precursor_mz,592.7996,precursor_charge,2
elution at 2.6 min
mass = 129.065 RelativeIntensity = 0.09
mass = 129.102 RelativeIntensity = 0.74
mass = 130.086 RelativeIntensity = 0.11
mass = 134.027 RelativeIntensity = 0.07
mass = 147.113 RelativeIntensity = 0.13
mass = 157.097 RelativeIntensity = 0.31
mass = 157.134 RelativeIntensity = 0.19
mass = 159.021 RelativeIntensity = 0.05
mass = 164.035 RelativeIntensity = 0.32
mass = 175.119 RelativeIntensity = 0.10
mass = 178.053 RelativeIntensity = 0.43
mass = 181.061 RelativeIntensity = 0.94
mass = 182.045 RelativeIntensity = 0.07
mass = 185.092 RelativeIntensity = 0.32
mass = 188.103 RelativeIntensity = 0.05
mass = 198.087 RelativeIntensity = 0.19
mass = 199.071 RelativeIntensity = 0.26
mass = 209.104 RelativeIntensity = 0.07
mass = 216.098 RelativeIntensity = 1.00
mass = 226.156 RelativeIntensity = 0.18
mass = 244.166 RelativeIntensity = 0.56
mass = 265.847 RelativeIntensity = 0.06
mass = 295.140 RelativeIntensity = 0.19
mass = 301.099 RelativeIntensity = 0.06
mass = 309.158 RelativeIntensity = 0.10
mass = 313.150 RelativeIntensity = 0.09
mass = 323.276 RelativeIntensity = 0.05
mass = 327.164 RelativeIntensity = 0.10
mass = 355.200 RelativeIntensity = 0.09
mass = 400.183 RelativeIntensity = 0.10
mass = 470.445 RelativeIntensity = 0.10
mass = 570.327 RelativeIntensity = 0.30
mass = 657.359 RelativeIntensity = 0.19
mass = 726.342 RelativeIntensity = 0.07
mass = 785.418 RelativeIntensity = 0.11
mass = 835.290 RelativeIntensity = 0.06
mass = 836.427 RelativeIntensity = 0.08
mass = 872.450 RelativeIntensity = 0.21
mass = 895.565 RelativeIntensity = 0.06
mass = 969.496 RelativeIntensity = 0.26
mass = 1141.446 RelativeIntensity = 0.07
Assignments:
* 147.113 = y1 +K
* 244.166 = y2 +P
* 570.327 = y5 +PTQ
* 657.359 = y6 +S
* 785.418 = y7 +Q
* 872.450 = y8 +S
* 969.496 = y9 +P
* 216.098 = b2 +SQ
* 313.150 = b3 +P
* 400.183 = b4 +S
* 129.102 = y1-H2O
* 130.086 = y1-NH3
* 226.156 = y2-H2O
* 355.200 = y3-NH3
* 198.087 = b2-H2O
* 199.071 = b2-NH3
* 295.140 = b3-H2O
* 188.103 = a2
* 157.097 = int. PS-CO
* 185.092 = int. PS
* 309.158 = int. PTQ-H2O
* 327.164 = int. PTQ
Proposed peptide: SQPSQSPTQPK (very strong)
Mods: none
Calculated monoisotopic mass: 1183.5833 Da
Precursor mass error: +1.1 ppm
Share of listed intensity explained: 66%
Backbone bonds with an ion: 7 of 10
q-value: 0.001
Observed mass: 1183.585 Da
Residues the ladder does not order: S1-Q2, P7-Q9

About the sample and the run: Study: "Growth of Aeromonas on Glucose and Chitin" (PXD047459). Species listed for the study: Aeromonas bestiarum and Aeromonas rivuli. Cell pellets were lysed with beads and sonication; proteins from cells or supernatant were TCA precipitated, reduced, alkylated and trypsin digested, then HLB desalted. NanoLC C18 with a 240 min gradient on a Q Exactive Plus, DDA top10 HCD, duplicate injections. Digestion was done with trypsin. Dissociation method: HCD.